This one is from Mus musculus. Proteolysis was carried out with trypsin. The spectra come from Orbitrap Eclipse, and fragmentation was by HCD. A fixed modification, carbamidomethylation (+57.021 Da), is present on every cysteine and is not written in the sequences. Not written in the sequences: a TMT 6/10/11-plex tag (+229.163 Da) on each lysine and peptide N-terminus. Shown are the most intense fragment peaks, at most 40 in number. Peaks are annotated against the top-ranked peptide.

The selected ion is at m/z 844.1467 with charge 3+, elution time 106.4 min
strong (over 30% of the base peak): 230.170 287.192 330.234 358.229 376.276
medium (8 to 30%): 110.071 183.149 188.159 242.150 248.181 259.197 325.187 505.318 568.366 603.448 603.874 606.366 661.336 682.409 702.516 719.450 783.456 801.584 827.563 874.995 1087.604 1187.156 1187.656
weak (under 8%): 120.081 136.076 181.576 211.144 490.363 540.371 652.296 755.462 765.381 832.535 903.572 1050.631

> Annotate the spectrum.
376.28 -> y1 +K, 505.32 -> y2 +E, 606.37 -> y3 +T, 719.45 -> y4 +L, 832.54 -> y5 +I, 903.57 -> y6 +A, 1050.63 -> y7 +F, 603.87 -> y8 2+ +R, 287.19 -> b1 +G, 358.23 -> b2 +A, 568.37 -> b4 +PL, 682.41 -> b5 +N, 783.46 -> b6 +T, 259.20 -> a1, 330.23 -> a2, 540.37 -> a4, 755.46 -> a6, 183.15 -> internal PL-CO, 211.14 -> internal PL, 325.19 -> internal PLN, 120.08 -> imm(F), 230.17 -> tag ion

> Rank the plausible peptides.
GAPLNTPVTEDRFAILTEK - 99%

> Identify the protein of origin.
Electron transfer flavoprotein-ubiquinone oxidoreductase, mitochondrial (Etfdh, Q921G7), residues 134 to 152.

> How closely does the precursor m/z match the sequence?
Theoretical m/z 844.1476; mass error -1.0 ppm.